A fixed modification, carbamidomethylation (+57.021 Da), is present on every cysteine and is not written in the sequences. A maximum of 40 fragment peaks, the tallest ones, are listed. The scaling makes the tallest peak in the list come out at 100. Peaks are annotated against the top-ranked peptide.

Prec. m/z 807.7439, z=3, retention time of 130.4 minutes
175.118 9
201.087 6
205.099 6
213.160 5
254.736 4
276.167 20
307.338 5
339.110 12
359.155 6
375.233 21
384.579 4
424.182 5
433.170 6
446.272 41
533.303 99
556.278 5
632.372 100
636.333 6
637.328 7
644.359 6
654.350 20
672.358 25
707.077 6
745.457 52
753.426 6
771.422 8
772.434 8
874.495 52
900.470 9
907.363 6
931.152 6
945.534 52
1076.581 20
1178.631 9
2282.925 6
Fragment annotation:
y(1) 175.118
y(2) 276.167
y(3) 375.233
y(4) 446.272
y(5) 533.303
y(6) 632.372
y(7) 745.457
y(8) 874.495
y(9) 945.534
y(10) 1076.581
b(7) 672.358
b(8) 771.422
b(9) 900.470
b(7)-H2O 654.350
a(7) 644.359
int. AE 201.087
int. LV 213.160
int. DVGS 359.155
Candidate sequences:
* VDVGSTLVESAGETMAEIVSAVTR, 99%
PTMs: none | Calculated monoisotopic mass: 2420.2105 Da | Precursor error: -0.2 ppm | Matched intensity: 84% | Backbone bonds with an ion: 13 of 23 | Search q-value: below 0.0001 | From protein: Methyl-accepting chemotaxis protein I (tsr, P02942) | Location: 428-451 | Organism: Escherichia coli | Neutral mass: 2420.210 Da | Order not fixed by the main ion series: V1-L7, S10-T14

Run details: Organisms in this study: Escherichia coli and Bacillus subtilis subsp. subtilis 6051-HGW. The peptides come from proteins digested with trypsin. Acquisition details: instrument Q Exactive Plus, fragmentation HCD.